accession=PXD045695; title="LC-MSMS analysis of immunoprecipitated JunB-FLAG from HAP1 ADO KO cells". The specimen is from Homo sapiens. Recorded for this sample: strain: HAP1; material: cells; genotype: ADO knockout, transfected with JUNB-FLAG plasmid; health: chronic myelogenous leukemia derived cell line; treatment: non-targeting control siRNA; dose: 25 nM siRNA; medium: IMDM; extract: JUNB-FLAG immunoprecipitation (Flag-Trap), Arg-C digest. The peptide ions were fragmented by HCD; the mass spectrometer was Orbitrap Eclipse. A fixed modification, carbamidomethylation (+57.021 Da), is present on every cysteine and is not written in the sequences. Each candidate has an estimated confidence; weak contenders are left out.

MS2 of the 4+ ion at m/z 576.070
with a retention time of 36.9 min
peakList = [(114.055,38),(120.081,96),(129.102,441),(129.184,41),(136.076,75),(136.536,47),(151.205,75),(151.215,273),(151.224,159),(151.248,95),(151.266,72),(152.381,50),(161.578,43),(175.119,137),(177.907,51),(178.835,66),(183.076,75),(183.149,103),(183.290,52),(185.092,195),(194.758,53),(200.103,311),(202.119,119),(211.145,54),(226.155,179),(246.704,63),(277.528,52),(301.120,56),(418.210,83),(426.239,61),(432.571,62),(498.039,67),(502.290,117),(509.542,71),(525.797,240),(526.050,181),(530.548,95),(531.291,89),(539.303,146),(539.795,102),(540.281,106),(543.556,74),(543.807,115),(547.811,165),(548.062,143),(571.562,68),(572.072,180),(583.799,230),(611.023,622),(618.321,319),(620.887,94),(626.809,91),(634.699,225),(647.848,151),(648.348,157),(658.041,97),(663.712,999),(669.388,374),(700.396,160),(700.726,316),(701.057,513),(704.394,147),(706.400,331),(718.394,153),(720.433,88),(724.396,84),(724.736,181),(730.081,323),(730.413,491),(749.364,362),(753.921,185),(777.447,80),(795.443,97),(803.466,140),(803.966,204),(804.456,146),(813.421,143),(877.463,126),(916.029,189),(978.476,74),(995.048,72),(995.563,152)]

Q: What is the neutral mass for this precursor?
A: 2300.251 Da, i.e. (m/z − 1.00728) × 4.

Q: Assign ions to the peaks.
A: 114.055 (b1), 175.119 (y1), 185.092 (b2), 418.210 (y3), 498.039 (y18(4+)), 531.291 (y4), 540.281 (y9(2+)), 547.811 (y20(4+)), 548.062 (y20(4+) 13C), 571.562 (precursor-H2O(4+)), 583.799 (y10(2+)), 611.023 (y16(3+)), 618.321 (y5), 634.699 (y17(3+)), 647.848 (y11(2+)), 648.348 (y11(2+) 13C), 663.712 (y18(3+)), 704.394 (y12(2+)), 706.400 (y19(3+)), 730.081 (y20(3+)), 730.413 (y20(3+) 13C), 749.364 (y6), 753.921 (y13(2+)), 795.443 (b8), 803.466 (y14(2+)), 803.966 (y14(2+) 13C), 877.463 (y7), 916.029 (y16(2+)), 995.048 (y18(2+))

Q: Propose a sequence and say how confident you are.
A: (+42.01)-AAQSAPKVVLKSTTKMSLNER
How sure: 98%